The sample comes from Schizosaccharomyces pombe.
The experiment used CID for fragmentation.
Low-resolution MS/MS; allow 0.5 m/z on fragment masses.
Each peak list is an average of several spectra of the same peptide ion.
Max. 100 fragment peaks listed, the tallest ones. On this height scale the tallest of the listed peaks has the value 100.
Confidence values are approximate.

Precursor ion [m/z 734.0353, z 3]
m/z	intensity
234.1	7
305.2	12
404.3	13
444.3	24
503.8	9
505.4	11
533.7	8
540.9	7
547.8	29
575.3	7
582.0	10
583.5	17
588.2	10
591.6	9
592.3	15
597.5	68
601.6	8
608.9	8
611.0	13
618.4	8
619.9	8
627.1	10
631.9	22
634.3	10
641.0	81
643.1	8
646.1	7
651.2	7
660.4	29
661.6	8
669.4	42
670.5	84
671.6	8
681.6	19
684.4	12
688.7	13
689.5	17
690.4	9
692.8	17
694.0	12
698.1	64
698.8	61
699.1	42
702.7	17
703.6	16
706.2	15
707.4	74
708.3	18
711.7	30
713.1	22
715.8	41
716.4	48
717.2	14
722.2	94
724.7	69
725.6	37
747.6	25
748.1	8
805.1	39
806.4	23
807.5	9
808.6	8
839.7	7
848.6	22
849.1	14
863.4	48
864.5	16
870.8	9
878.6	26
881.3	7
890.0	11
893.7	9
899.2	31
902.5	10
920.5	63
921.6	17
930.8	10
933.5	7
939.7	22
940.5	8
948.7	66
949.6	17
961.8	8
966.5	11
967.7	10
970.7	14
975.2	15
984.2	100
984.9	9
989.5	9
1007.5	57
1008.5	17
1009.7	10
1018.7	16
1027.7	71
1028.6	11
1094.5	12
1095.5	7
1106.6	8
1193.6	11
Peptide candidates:
  M(ox)IGPSDHVIGAVSGGVDSTVASK, probability 99%
Modified residues: oxidation on M1
Theoretical neutral mass: 2199.0841 Da
Explained intensity: 49%
Backbone bonds with an ion: 15 of 22
Protein's organism: Schizosaccharomyces pombe
Labelled peaks:
m/z 234.1: y2
m/z 305.2: y3
m/z 404.3: y4
m/z 505.4: y5
m/z 547.8: b11 2+
m/z 575.3: y6-NH3
m/z 592.3: y6
m/z 597.5: b12 2+
m/z 641.0: b13 2+
m/z 669.4: b14 2+
m/z 698.1: b15 2+
m/z 707.4: y7
m/z 708.3: y7 isotope
m/z 747.6: b16 2+
m/z 805.1: b17 2+
m/z 806.4: y8
m/z 807.5: y8 isotope
m/z 839.7: b18-H2O 2+
m/z 848.6: b18 2+
m/z 863.4: y9
m/z 864.5: y9 isotope
m/z 893.7: y19 2+
m/z 899.2: b19 2+
m/z 902.5: y10-H2O
m/z 920.5: y10
m/z 921.6: y10 isotope
m/z 948.7: b20 2+
m/z 966.5: b9
m/z 970.7: y21 2+
m/z 984.2: b21 2+
m/z 1007.5: y11
m/z 1008.5: y11 isotope
m/z 1027.7: b22 2+
m/z 1094.5: b11
m/z 1095.5: b11 isotope
m/z 1106.6: y12
m/z 1193.6: b12